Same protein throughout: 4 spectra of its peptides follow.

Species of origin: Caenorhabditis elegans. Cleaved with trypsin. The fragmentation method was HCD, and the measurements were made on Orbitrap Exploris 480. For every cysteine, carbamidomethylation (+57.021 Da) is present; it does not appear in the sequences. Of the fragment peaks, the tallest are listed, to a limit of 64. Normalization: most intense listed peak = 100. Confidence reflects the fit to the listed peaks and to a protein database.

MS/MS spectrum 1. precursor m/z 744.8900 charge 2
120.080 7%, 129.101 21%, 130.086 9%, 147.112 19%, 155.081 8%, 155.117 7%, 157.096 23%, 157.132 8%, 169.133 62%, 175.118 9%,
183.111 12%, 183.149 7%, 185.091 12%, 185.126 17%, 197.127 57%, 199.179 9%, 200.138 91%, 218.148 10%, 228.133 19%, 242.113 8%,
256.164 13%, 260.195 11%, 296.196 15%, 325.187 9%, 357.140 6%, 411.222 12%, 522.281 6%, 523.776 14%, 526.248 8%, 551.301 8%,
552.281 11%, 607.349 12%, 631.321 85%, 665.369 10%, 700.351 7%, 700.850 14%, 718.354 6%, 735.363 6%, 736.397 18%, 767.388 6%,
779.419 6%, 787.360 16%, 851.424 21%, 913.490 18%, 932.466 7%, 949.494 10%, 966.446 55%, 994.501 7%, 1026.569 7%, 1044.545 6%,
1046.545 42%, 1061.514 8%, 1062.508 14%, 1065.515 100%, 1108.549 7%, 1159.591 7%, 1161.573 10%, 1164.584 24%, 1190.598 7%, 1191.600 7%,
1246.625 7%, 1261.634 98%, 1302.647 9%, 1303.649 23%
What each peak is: 175.118 (y_1 +R) | 607.349 (y_5) | 736.397 (y_6 +E) | 851.424 (y_7 +D) | 966.446 (y_8 +D) | 1065.515 (y_9 +V) | 1164.584 (y_10 +V) | 1261.634 (y_11 +P) | 631.321 (y_11++) | 228.133 (b_2 +NL) | 325.187 (b_3 +P) | 735.363 (b_7-H2O) | 200.138 (a_2) | 169.133 (internal-PV-CO) | 197.127 (internal-PV) | 296.196 (internal-PVV) | 411.222 (internal-PVVD) | 526.248 (internal-PVVDD)
Leading candidate: NLPVVDDEGYIVR (confidence 0.99)

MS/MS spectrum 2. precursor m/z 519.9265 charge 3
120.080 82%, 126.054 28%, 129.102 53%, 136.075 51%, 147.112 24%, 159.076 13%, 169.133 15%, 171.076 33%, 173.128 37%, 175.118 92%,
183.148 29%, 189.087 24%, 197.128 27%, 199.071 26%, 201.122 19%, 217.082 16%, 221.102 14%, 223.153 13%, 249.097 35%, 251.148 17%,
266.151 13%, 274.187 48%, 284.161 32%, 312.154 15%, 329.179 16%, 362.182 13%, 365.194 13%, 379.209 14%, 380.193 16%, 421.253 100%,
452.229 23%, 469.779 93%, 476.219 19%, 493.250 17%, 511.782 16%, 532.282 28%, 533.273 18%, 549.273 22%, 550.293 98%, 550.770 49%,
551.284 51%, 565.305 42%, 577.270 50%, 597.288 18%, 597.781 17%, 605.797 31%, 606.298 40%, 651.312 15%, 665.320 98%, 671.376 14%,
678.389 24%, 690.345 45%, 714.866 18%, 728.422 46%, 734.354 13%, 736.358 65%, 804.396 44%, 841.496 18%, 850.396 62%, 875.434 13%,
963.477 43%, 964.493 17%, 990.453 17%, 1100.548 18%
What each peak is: 175.118 (y_1 +R) | 274.187 (y_2 +V) | 421.253 (y_3 +F) | 550.293 (y_4 +E) | 665.320 (y_5 +D) | 736.358 (y_6 +A) | 850.396 (y_7 +N) | 963.477 (y_8 +L) | 1100.548 (y_9 +H) | 550.770 (y_9++) | 714.866 (y_12++ +SIQ) | 217.082 (b_2 +ES) | 532.282 (y_4-H2O) | 533.273 (y_4-NH3) | 605.797 (y_10-H2O++) | 606.298 (y_10-NH3++) | 199.071 (b_2-H2O) | 312.154 (b_3-H2O) | 577.270 (b_5-H2O) | 690.345 (b_6-H2O) | 804.396 (b_7-H2O) | 875.434 (b_8-H2O) | 990.453 (b_9-H2O) | 189.087 (a_2) | 173.128 (internal-SI-CO) | 201.122 (internal-SI) | 223.153 (internal-HL-CO) | 251.148 (internal-HL) | 329.179 (internal-SIQ) | 365.194 (internal-HLN) | 379.209 (internal-IQH) | 493.250 (internal-QHLN) | 120.080 (immonium F)
Leading candidate: ESIQHLNADEFVR (confidence 0.99)

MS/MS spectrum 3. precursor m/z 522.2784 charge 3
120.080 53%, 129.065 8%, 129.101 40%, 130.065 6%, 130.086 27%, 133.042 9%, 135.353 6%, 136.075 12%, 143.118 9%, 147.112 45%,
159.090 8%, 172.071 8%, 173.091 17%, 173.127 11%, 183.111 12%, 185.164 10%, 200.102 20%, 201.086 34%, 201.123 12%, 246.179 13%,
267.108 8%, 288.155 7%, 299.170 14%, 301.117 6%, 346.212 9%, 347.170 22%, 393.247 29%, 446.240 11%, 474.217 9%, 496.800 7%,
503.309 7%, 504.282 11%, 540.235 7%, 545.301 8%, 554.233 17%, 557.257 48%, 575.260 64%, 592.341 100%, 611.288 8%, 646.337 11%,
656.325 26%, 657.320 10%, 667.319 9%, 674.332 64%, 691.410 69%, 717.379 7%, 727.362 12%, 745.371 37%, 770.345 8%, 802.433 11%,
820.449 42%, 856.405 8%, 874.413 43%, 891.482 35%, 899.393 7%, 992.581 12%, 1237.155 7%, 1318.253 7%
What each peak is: 147.112 (y_1 +K) | 246.179 (y_2 +V) | 393.247 (y_3 +F) | 592.341 (y_5 +AQ) | 691.410 (y_6 +V) | 346.212 (y_6++) | 820.449 (y_7 +E) | 891.482 (y_8 +A) | 446.240 (y_8++) | 173.091 (b_3++ +KSE) | 474.217 (b_4 +E) | 575.260 (b_5 +T) | 674.332 (b_6 +V) | 745.371 (b_7 +A) | 874.413 (b_8 +E) | 129.101 (y_1-H2O) | 130.086 (y_1-NH3) | 504.282 (y_4-NH3) | 802.433 (y_7-H2O) | 557.257 (b_5-H2O) | 656.325 (b_6-H2O) | 727.362 (b_7-H2O) | 856.405 (b_8-H2O) | 646.337 (a_6) | 173.127 (internal-TV-CO) | 183.111 (internal-TV-H2O) | 200.102 (internal-AQ) | 201.086 (internal-AE) | 201.123 (internal-TV) | 299.170 (internal-VAQ) | 347.170 (internal-AQF) | 120.080 (immonium F)
Leading candidate: KSEETVAEVAQFVK (confidence 0.99)

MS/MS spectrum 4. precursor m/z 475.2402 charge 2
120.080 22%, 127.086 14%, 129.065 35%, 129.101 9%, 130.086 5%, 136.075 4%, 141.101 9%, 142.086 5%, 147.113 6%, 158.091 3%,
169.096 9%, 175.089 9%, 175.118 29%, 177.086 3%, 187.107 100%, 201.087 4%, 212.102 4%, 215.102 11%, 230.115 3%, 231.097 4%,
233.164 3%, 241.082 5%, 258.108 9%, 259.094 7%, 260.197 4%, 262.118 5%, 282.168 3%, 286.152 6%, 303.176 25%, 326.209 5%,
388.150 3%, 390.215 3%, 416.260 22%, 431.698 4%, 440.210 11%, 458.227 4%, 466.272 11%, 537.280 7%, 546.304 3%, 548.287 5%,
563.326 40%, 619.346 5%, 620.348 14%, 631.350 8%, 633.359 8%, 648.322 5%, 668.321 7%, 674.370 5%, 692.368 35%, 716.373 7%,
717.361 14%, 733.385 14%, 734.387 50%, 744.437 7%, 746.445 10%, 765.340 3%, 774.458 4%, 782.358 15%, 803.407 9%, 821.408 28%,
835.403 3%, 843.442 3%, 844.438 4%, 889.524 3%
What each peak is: 175.118 (y_1 +R) | 303.176 (y_2 +Q) | 416.260 (y_3 +I) | 563.326 (y_4 +F) | 282.168 (y_4++) | 692.368 (y_5 +E) | 821.408 (y_6 +E) | 129.065 (b_2 +GA) | 258.108 (b_3 +E) | 158.091 (y_1-NH3) | 286.152 (y_2-NH3) | 546.304 (y_4-NH3) | 803.407 (y_6-H2O) | 230.115 (a_3) | 120.080 (immonium F)
Leading candidate: GAEEFIQR (confidence 0.99)

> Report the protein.
FCH domain only protein 2 (fcho-1, Q9TXS0).

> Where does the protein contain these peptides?
KSEETVAEVAQFVK (29-42), ESIQHLNADEFVR (242-254), NLPVVDDEGYIVR (472-484), GAEEFIQR (705-712).

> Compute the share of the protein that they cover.
Covered residues: 48/968 (5%).